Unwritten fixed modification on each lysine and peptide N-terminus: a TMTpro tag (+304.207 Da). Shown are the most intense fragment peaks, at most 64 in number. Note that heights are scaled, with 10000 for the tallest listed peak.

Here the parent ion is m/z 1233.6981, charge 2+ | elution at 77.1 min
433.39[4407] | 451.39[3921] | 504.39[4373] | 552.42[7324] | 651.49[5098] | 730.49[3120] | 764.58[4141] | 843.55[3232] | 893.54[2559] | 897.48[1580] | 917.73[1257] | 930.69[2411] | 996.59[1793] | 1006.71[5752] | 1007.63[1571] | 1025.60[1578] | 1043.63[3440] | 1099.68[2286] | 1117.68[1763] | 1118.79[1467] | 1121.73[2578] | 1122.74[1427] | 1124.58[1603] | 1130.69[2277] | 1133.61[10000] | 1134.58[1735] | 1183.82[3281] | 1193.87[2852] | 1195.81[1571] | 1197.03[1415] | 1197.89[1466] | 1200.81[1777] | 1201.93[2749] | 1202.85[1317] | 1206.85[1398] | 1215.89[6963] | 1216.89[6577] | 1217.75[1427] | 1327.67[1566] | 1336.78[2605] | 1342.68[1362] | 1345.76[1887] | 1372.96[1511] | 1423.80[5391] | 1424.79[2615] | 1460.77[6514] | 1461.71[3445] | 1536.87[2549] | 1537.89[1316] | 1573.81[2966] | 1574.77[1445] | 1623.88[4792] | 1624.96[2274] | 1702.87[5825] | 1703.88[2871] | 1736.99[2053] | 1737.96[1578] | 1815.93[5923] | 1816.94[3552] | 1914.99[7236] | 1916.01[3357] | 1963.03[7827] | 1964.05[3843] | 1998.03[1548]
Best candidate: QAPELSLSSQDLELVTK
Reliability: 99%
Molecular formula: C96[13C]14H186N22[15N]4O36
Calculated mass: 2465.3874 Da
Precursor mass error: -2.3 ppm
Species: Homo sapiens
Residues the ladder does not order: Q1-A2, P3-E4
What each peak is:
  1963.03 y15
  552.42 y2
  1914.99 b15
  1460.77 b11
  1815.93 b14
  1702.87 b13
  1006.71 y6
  1423.80 y10
  651.49 y3
  1623.88 y12
  433.39 b1 or y1-H2O
  504.39 b2
  764.58 y4
  451.39 y1
  1964.05 y15 13C
  1816.94 b14 13C
  1461.71 b11 13C
  1043.63 b7
  1916.01 b15 13C
  843.55 b5
  730.49 b4
  1573.81 b12
  1703.88 b13 13C
  1424.79 y10 13C
  1336.78 y9
  1121.73 y7
  893.54 y5
  1536.87 y11
  930.69 b6
  1130.69 b8
  1624.96 y12 13C
  1736.99 y13
  1345.76 b10
  1025.60 b7-H2O
  1737.96 y13 13C
  1007.63 y6 13C
  1327.67 b10-H2O
  1998.03 b16-H2O
  1574.77 b12 13C
  1122.74 y7 13C
  1217.75 b9
  1537.89 y11 13C

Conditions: Sample source (organism): Homo sapiens. The sample: strain: HEK293T; material: cultured cells; extract: AHA-labelled newly synthesized proteins, streptavidin enrichment. Digestion protease: trypsin. The instrument in this experiment was Orbitrap Fusion Lumos; ions were fragmented by CID. The fragment scans are low resolution (about ±0.5 m/z).